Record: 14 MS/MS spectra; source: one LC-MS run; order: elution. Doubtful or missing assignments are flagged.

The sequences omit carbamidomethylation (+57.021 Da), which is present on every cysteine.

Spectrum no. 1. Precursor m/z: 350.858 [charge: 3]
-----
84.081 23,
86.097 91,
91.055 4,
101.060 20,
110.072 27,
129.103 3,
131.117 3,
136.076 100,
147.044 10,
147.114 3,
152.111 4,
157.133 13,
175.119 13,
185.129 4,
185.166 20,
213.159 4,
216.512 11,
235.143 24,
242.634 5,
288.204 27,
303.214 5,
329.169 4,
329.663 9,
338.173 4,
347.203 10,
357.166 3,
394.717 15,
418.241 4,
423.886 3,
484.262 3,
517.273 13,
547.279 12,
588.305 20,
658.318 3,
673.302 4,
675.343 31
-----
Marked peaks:
| m/z | ion |
|---|---|
| 84.081 | immonium K-NH3 |
| 86.097 | immonium L/I |
| 129.103 | y1-H2O |
| 136.076 | immonium Y |
| 147.114 | y1 |
| 152.111 | y2++ |
| 185.166 | int VI-CO |
| 213.159 | int VI |
| 235.143 | a2 |
| 303.214 | y2 |
| 329.169 | y5-H2O++ |
| 329.663 | y5-NH3++ |
| 338.173 | y5++ |
| 394.717 | y6++ |
| 418.241 | y3 |
| 547.279 | y4 |
| 658.318 | y5-NH3 |
| 675.343 | y5 |
Best hit: YVIQEDRK (prob. 99%)
Calculated monoisotopic mass: 1049.5506 Da

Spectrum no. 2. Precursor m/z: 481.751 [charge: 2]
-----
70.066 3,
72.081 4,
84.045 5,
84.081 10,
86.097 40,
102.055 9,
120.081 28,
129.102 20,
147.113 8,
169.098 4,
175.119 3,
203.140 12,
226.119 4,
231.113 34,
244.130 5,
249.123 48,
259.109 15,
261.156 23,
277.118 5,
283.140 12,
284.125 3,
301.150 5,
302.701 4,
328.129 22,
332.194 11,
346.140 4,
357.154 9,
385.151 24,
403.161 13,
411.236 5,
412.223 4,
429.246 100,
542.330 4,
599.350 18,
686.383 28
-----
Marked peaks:
| m/z | ion |
|---|---|
| 70.066 | immonium P |
| 84.045 | immonium E-H2O |
| 84.081 | immonium K-NH3 |
| 86.097 | immonium L/I |
| 102.055 | a1 |
| 120.081 | immonium F |
| 129.102 | y1-H2O |
| 147.113 | y1 |
| 169.098 | int PA |
| 244.130 | y2-NH3 |
| 249.123 | a2 |
| 259.109 | b2-H2O |
| 261.156 | y2 |
| 277.118 | b2 |
| 283.140 | int PAN |
| 332.194 | y3 |
| 346.140 | b3-H2O |
| 403.161 | b4-H2O |
| 411.236 | y4-H2O |
| 412.223 | y4-NH3 |
| 429.246 | y4 |
| 542.330 | y5 |
| 599.350 | y6 |
| 686.383 | y7 |
Best hit: EFSGLPANK (prob. 99%)
Calculated monoisotopic mass: 961.4869 Da

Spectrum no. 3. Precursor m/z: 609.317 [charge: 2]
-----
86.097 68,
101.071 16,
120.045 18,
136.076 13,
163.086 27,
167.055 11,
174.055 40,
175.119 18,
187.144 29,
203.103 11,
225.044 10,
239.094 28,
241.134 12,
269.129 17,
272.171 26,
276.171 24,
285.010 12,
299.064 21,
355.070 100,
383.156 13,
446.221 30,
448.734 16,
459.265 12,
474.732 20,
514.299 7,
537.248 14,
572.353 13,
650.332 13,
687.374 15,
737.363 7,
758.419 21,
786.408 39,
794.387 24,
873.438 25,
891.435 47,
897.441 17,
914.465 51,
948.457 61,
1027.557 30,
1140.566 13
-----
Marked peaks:
| m/z | ion |
|---|---|
| 86.097 | immonium L/I |
| 175.119 | y1 |
| 276.171 | y2 |
| 446.221 | y8++ |
| 474.732 | y9++ |
| 537.248 | y4 |
| 650.332 | y5 |
| 737.363 | y6 |
| 794.387 | y7 |
| 873.438 | y8-H2O |
| 891.435 | y8 |
| 948.457 | y9 |
Best hit: VGIGPGSICTTR (prob. 95%)
Calculated monoisotopic mass: 1216.6234 Da

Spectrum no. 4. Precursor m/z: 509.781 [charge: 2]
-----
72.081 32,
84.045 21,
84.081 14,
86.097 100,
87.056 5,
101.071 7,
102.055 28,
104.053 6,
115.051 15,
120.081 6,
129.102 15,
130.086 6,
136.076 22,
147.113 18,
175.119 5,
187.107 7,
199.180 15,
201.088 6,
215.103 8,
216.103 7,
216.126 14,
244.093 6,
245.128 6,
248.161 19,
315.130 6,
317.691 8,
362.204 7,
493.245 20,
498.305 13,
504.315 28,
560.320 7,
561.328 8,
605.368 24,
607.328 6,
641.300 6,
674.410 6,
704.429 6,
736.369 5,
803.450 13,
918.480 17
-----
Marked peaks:
| m/z | ion |
|---|---|
| 72.081 | immonium V |
| 84.045 | immonium E-H2O |
| 84.081 | immonium K-NH3 |
| 86.097 | immonium L/I |
| 87.056 | a2 |
| 102.055 | immonium E |
| 115.051 | b2 |
| 120.081 | immonium F |
| 129.102 | y1-H2O |
| 130.086 | y1-NH3 |
| 147.113 | y1 |
| 201.088 | int EA |
| 244.093 | b3 |
| 245.128 | int PF |
| 315.130 | b4 |
| 504.315 | y4 |
| 605.368 | y5 |
| 704.429 | y6 |
Best hit: GGEAVTPFLK (prob. 99%)
Calculated monoisotopic mass: 1017.5495 Da

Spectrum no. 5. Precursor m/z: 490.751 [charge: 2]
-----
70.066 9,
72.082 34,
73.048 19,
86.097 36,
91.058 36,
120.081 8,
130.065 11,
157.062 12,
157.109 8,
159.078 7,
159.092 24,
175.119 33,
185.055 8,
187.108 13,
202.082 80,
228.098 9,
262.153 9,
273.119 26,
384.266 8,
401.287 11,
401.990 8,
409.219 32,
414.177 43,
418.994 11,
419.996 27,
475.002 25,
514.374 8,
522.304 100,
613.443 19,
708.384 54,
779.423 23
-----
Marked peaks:
| m/z | ion |
|---|---|
| 86.097 | immonium L/I |
| 120.081 | immonium F |
| 157.109 | y1-H2O |
| 159.092 | immonium W |
| 175.119 | y1 |
| 185.055 | b2-NH3 |
| 202.082 | b2 |
| 262.153 | y2 |
| 273.119 | b3 |
| 409.219 | y3 |
| 522.304 | y4 |
| 708.384 | y5 |
| 779.423 | y6 |
Best hit: SNAWLFSR (prob. 99%)
Calculated monoisotopic mass: 979.4876 Da

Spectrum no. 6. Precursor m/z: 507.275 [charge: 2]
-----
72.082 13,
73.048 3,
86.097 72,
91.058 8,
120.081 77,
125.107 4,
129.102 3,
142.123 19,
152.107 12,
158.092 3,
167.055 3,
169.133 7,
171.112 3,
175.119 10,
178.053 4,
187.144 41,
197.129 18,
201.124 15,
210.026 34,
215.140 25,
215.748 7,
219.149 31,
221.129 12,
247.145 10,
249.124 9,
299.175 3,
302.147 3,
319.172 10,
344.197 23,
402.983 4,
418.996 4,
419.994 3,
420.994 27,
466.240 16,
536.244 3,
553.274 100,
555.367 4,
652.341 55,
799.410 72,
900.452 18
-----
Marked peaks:
| m/z | ion |
|---|---|
| 72.082 | immonium V |
| 86.097 | immonium L/I |
| 120.081 | immonium F |
| 158.092 | y1-NH3 |
| 175.119 | y1 |
| 187.144 | a2 |
| 197.129 | b2-H2O |
| 215.140 | b2 |
| 219.149 | int FV-CO |
| 221.129 | int TF-CO |
| 247.145 | int FV |
| 249.124 | int TF |
| 302.147 | y3-NH3 |
| 319.172 | y3 |
| 344.197 | b3-H2O |
| 466.240 | y4 |
| 536.244 | y5-NH3 |
| 553.274 | y5 |
| 652.341 | y6 |
| 799.410 | y7 |
| 900.452 | y8 |
Best hit: LTFVSFGSR (prob. 99%)
Calculated monoisotopic mass: 1012.5342 Da

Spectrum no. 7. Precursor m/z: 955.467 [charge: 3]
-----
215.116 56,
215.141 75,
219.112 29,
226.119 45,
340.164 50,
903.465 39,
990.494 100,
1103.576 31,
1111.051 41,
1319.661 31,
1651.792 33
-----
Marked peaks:
| m/z | ion |
|---|---|
| 215.141 | int LT |
| 219.112 | b2 |
| 226.119 | int PQ |
| 903.465 | y7 |
| 990.494 | y8 |
| 1103.576 | y9 |
| 1319.661 | y11 |
| 1651.792 | y15 |
Best hit: FASPQNPVQMLTGSSTDISTQYHQVK (prob. 60%)

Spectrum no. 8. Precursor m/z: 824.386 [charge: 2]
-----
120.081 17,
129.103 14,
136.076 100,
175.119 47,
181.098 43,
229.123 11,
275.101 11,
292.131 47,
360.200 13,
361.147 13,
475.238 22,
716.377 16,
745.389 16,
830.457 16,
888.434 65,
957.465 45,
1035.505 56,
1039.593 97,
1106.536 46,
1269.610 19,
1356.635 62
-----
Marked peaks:
| m/z | ion |
|---|---|
| 120.081 | immonium F |
| 136.076 | immonium Y |
| 175.119 | y1 |
| 275.101 | b2-NH3 |
| 292.131 | b2 |
| 361.147 | b3-H2O |
| 475.238 | y3 |
| 888.434 | y7 |
| 1035.505 | y8 |
| 1106.536 | y9 |
| 1269.610 | y10 |
| 1356.635 | y11 |
Best hit: YQSYAFGIQDNWR (prob. 90%)
Calculated monoisotopic mass: 1646.7478 Da

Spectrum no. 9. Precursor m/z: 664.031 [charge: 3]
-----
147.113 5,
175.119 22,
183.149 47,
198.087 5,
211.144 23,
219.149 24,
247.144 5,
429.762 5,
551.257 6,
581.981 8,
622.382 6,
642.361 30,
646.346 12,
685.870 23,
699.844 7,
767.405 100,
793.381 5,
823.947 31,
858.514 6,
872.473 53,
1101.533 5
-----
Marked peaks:
| m/z | ion |
|---|---|
| 175.119 | y1 |
| 183.149 | int PL-CO |
| 211.144 | int PL |
| 219.149 | a2 |
| 247.144 | b2 |
| 429.762 | y7++ |
| 581.981 | y15+++ |
| 642.361 | y11++ |
| 685.870 | y12++ |
| 767.405 | y13++ |
| 823.947 | y14++ |
| 858.514 | y7 |
| 872.473 | y15++ |
Best hit: VFPLYSPNVDSIEVVRR (prob. 90%)
Calculated monoisotopic mass: 1989.0684 Da

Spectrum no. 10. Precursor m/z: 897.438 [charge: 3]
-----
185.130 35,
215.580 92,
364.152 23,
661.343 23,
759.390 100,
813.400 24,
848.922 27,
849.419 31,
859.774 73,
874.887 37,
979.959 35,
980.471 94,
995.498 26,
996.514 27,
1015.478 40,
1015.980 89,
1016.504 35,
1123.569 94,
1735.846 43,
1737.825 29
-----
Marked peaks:
| m/z | ion |
|---|---|
| 185.130 | b2 |
| 661.343 | b6 |
| 759.390 | y7 |
| 813.400 | y15++ |
| 848.922 | y16++ |
| 849.419 | y16++ iso1 |
| 979.959 | y18++ |
| 995.498 | y9 |
| 1015.478 | y19++ |
| 1015.980 | y19++ iso1 |
| 1123.569 | y10 |
Best hit: ALFTDLAFDAANM[Oxidation]AVQVHGGHGYIR (prob. 90%)
Calculated monoisotopic mass: 2689.3071 Da

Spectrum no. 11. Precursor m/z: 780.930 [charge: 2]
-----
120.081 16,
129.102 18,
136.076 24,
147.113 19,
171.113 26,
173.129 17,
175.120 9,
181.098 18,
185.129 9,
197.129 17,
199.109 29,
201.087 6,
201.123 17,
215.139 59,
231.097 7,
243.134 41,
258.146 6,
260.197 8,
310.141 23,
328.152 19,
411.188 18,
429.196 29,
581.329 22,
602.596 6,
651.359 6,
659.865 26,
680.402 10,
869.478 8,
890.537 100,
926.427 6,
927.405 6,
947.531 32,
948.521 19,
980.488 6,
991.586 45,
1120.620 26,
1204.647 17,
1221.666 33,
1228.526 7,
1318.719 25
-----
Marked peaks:
| m/z | ion |
|---|---|
| 129.102 | y1-H2O |
| 136.076 | immonium Y |
| 147.113 | y1 |
| 171.113 | int PT-CO |
| 181.098 | int PT-H2O |
| 199.109 | int PT |
| 215.139 | a2 |
| 231.097 | int TE |
| 243.134 | b2 |
| 258.146 | int VSA |
| 260.197 | y2 |
| 310.141 | int PTE-H2O |
| 328.152 | int PTE |
| 429.196 | int PTET |
| 581.329 | y5 |
| 651.359 | y12-NH3++ |
| 659.865 | y12++ |
| 680.402 | y6 |
| 890.537 | y8 |
| 991.586 | y9 |
| 1120.620 | y10 |
| 1204.647 | y11-NH3 |
| 1221.666 | y11 |
| 1318.719 | y12 |
Best hit: ELPTETPLVSAYLK (prob. 99%)
Calculated monoisotopic mass: 1559.8447 Da

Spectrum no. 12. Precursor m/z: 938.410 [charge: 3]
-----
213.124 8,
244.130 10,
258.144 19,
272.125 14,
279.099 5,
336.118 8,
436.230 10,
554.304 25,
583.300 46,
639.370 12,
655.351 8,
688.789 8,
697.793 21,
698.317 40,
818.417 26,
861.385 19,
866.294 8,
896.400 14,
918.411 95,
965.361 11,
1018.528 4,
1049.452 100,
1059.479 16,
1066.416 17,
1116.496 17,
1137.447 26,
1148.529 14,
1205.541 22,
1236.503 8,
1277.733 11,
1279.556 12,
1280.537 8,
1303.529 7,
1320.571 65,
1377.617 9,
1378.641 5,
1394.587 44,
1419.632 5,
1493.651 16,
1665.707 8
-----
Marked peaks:
| m/z | ion |
|---|---|
| 258.144 | b3 |
| 272.125 | int VDG |
| 279.099 | int DY |
| 336.118 | int DYG |
| 436.230 | y4 |
| 583.300 | y5 |
| 688.789 | b13-H2O++ |
| 697.793 | b13++ |
| 698.317 | y6 |
| 861.385 | y7 |
| 896.400 | b9 |
| 918.411 | y8 |
| 1049.452 | y9 |
| 1059.479 | b10 |
| 1116.496 | b11 |
| 1148.529 | y10 |
| 1205.541 | y11 |
| 1279.556 | b12 |
| 1303.529 | y12-NH3 |
| 1320.571 | y12 |
| 1394.587 | b13 |
| 1419.632 | y13 |
| 1493.651 | b14 |
| 1665.707 | b16 |
Best hit: TGVATVDHDYGYDVDGVMGYDFGGFR (prob. 99%)
Calculated monoisotopic mass: 2812.2075 Da

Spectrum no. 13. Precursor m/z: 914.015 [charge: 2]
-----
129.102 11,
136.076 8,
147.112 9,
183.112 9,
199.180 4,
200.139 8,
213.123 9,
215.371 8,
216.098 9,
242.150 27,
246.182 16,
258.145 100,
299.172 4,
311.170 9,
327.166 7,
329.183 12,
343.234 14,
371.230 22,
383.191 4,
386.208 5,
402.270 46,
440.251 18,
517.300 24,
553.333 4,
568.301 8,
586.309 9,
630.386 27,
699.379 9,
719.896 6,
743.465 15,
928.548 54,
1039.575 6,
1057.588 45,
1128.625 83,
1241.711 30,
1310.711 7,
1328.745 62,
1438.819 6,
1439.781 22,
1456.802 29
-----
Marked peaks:
| m/z | ion |
|---|---|
| 129.102 | y1-H2O |
| 147.112 | y1 |
| 216.098 | int QS |
| 242.150 | int IQ |
| 246.182 | y2 |
| 258.145 | b3 |
| 299.172 | int GQI |
| 311.170 | int IQS-H2O |
| 329.183 | int IQS |
| 343.234 | a4 |
| 371.230 | b4 |
| 402.270 | y4 |
| 517.300 | y5 |
| 630.386 | y6 |
| 719.896 | y14-H2O++ |
| 743.465 | y7 |
| 928.548 | y9 |
| 1039.575 | y10-H2O |
| 1057.588 | y10 |
| 1128.625 | y11 |
| 1241.711 | y12 |
| 1328.745 | y13 |
| 1439.781 | y14-NH3 |
| 1456.802 | y14 |
Best hit: SGLIQSLAEGQIIDGVVK (prob. 99%)
Calculated monoisotopic mass: 1826.0149 Da

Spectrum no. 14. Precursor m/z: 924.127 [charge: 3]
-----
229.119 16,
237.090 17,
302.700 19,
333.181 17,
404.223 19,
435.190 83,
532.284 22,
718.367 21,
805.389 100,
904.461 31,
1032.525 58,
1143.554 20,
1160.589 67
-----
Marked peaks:
| m/z | ion |
|---|---|
| 229.119 | b2 |
| 404.223 | y4 |
| 532.284 | y5 |
| 718.367 | y6 |
| 805.389 | y7 |
| 904.461 | y8 |
| 1032.525 | y9 |
| 1143.554 | y10-NH3 |
| 1160.589 | y10 |
Best hit: IDFLNNYGLSLSSSVQQVSWQATGR (prob. 90%)
Calculated monoisotopic mass: 2769.3722 Da

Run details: Biofilms were scraped from the walls of a nuclear facility storage pool at four locations. Each sample was analysed once by metaproteomics to identify taxa and compare the functions of the two main genera. Bead-beating extraction, short SDS-PAGE band, reduction and alkylation, trypsin digestion; nanoLC on C18, 60 min gradient, Q Exactive HF data-dependent top20. Conditions of this sample: organism: biofilm bacterial community (Sphingomonas, Caulobacter, Acidovorax); material: biofilm scraped from pool wall; setting: storage pool for radioactive materials in a nuclear facility. Cleavage enzyme: trypsin. The data come from Q Exactive HF.